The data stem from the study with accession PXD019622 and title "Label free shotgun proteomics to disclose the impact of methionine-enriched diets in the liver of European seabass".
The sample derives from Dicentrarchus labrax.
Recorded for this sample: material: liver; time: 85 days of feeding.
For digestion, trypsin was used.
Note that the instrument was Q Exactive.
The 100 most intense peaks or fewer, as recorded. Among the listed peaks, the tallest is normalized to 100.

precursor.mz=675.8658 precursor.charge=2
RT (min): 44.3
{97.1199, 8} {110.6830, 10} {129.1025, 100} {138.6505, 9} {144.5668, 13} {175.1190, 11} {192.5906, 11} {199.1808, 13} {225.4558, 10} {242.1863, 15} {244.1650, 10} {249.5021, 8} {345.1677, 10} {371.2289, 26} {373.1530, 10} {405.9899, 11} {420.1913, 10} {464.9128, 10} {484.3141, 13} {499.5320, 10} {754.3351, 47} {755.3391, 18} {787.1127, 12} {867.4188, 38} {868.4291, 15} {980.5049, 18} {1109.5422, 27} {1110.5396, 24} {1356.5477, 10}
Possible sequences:
1. LKELIYDETAR - very strong
Modified residues: none
Elemental formula: C60H99N15O20
Precursor error: -1.5 ppm
Matched intensity: 48%
Bond coverage: 5 of 10
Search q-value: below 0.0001
Protein: Mitogen-activated protein kinase (mapk3, A0A8C4IMB3)
Protein positions: 380-390
Organism: Dicentrarchus labrax
Residues the ladder does not order: L1-K2, Y6-A10
Fragment matches: 175.1190 = y1, 242.1863 = b2, 371.2289 = b3, 484.3141 = b4, 754.3351 = y6, 755.3391 = y6 M+1, 867.4188 = y7, 868.4291 = y7 M+1, 980.5049 = y8, 1109.5422 = y9, 1110.5396 = y9 M+1